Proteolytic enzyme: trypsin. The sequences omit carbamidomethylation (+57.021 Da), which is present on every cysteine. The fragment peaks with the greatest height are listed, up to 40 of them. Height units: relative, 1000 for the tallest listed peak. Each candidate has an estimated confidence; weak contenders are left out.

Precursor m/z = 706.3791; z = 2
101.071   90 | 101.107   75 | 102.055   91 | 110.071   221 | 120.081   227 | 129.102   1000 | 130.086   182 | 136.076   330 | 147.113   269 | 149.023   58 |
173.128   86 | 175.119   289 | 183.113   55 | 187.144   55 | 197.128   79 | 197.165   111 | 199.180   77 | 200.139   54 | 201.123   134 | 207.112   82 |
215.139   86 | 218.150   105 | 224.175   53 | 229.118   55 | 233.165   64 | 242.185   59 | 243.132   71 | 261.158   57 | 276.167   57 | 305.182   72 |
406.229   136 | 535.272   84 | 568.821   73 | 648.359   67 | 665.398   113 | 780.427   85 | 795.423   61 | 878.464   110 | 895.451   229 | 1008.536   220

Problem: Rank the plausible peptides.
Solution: KLEVM(ox)FIETSAK
Assignment confidence: 99%
Next best: none

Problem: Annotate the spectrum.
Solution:
- 147.11: y1
- 218.15: y2
- 305.18: y3
- 406.23: y4
- 535.27: y5
- 648.36: y6
- 795.42: y7
- 242.19: b2
- 129.10: y1-H2O
- 130.09: y1-NH3
- 200.14: y2-H2O
- 201.12: y2-NH3
- 878.46: y8-CH4SO
- 224.18: b2-H2O
- 101.11: a1
- 102.06: imm. E
- 120.08: imm. F